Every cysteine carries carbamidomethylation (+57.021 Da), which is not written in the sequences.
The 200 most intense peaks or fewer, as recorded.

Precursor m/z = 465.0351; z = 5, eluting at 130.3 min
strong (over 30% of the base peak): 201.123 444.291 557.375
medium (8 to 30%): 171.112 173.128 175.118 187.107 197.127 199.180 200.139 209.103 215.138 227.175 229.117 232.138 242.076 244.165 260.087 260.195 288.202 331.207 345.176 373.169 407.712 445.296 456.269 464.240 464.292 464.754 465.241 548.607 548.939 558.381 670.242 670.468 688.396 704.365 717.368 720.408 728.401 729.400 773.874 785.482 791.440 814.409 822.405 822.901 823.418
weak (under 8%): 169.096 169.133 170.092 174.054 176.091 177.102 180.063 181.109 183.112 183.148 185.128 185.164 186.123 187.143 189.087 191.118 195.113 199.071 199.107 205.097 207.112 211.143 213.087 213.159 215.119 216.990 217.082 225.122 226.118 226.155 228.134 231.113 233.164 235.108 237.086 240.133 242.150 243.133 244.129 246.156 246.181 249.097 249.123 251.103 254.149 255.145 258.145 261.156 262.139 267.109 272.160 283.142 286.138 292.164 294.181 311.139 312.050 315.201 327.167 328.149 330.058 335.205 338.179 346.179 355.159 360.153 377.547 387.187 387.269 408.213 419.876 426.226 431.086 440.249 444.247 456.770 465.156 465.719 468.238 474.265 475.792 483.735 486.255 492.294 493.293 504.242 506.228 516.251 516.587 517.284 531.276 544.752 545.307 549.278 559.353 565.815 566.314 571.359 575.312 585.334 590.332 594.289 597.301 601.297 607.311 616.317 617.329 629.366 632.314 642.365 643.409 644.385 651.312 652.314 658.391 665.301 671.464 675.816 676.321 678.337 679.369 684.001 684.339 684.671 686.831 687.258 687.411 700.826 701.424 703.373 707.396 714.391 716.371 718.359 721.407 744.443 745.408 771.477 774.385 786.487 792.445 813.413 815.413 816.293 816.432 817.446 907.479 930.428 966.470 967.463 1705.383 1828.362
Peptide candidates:
1. TGIDYKPPVYKEHDFSEAPK, probability 90%
Cleavages seen: 12 of 19
Source protein: Myosin-binding protein H (mybphb, A6H8Q3)
Organism: Danio rerio
Order not shown by the fragments: T1-I3, Y5-K6, P8-V9, K11-E12, H13-D14, P19-K20
What each peak is:
* 226.155 = y2-H2O
* 244.165 = y2
* 254.149 = b3-H2O
* 272.160 = b3
* 315.201 = y3
* 387.187 = b4
* 426.226 = y4-H2O
* 444.247 = y4
* 486.255 = b9++
* 516.251 = y13+++
* 516.587 = y13+++ 13C
* 531.276 = y5
* 548.607 = b14+++
* 548.939 = b14+++ 13C
* 549.278 = b14+++ 13C2
* 594.289 = y10++
* 675.816 = y11++
* 676.321 = y11++ 13C
* 678.337 = b6
* 684.001 = y17+++
* 684.339 = y17+++ 13C
* 684.671 = y17+++ 13C2
* 773.874 = y13++
* 774.385 = precursor+++
* 813.413 = b14-H2O++
* 822.405 = b14++
* 822.901 = b14++ 13C
* 930.428 = y8
Apparently also in the isolation window: GSDIIIVGR/2 at m/z 465.28, with y1 175.118, y2 232.138, b3 260.087, y3 331.207, b4 373.169, y4 444.291, y5 557.375, y7 785.482

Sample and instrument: Organism of origin: Danio rerio. Sample conditions: material: whole brain homogenate. Cleaved with trypsin. Instrument used: Q Exactive.